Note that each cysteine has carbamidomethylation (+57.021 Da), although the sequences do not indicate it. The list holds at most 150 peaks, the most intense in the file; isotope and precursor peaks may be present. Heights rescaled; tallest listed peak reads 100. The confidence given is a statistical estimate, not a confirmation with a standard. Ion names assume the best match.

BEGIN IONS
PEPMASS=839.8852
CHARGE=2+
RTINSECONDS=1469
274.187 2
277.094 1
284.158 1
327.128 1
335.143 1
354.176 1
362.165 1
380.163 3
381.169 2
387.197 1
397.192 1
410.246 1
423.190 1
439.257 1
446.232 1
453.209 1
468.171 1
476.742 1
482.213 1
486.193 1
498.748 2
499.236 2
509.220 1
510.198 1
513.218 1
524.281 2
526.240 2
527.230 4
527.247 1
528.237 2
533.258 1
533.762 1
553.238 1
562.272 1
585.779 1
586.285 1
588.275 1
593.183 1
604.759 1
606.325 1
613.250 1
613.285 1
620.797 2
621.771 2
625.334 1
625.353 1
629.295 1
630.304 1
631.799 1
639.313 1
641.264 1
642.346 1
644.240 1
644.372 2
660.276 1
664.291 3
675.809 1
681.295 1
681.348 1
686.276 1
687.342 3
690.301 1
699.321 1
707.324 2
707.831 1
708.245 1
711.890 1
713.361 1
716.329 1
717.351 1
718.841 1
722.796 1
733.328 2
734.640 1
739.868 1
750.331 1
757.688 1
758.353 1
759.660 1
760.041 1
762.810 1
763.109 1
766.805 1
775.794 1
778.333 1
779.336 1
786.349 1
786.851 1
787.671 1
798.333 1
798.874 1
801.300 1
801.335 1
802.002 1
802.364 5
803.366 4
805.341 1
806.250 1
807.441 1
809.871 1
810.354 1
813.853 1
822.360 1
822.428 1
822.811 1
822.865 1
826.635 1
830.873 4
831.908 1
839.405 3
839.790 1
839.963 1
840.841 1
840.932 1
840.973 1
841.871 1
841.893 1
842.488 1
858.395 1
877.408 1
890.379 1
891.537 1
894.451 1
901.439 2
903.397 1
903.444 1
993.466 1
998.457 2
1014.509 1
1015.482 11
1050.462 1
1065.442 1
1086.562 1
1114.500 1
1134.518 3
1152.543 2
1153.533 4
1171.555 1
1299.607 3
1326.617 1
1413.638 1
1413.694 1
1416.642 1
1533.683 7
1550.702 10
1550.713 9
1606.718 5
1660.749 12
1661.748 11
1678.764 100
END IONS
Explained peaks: 274.19 [y_2 +VR], 524.28 [y_4 +SY], 687.34 [y_5 +Y], 802.36 [y_6 +D], 901.44 [y_7 +V], 1015.48 [y_8 +N], 1152.54 [y_9 +H], 1299.61 [y_10 +F], 1413.64 [y_11 +N], 707.32 [y_11++], 1550.71 [y_12 +H], 380.16 [b_4], 527.23 [b_5 +F], 664.29 [b_6 +H], 778.33 [b_7 +N], 877.41 [b_8 +V], 621.77 [b_11++ +DYS], 998.46 [y_8-NH3], 499.24 [y_8-H2O++], 1134.52 [y_9-H2O], 1533.68 [y_12-NH3], 509.22 [b_5-H2O], 510.20 [b_5-NH3], 613.25 [b_11-NH3++], 830.87 [precursor-H2O++], 1678.76 [precursor], 513.22 [internal NFHN], 528.24 [b_5 13C], 707.83 [y_11++ 13C], 779.34 [b_7 13C], 803.37 [y_6 13C]
Proposed peptide: AGHNFHNVDYSYVR
Probability: 99%
Runners-up: none in contention
Mods: none | Elemental formula: C75H103N23O22 | Calculated mass: 1677.7648 Da | Cleavages seen: 11 of 13 | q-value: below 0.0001 | Source protein: Cathepsin B (ctsba, A0A8D0CWB6)

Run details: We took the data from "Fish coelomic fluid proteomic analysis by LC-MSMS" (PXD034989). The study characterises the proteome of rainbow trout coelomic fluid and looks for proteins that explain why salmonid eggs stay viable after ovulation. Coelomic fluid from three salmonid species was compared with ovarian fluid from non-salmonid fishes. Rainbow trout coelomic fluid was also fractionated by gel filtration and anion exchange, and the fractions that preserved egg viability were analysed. The proteins were cleaved with trypsin. MS instrument: timsTOF Pro.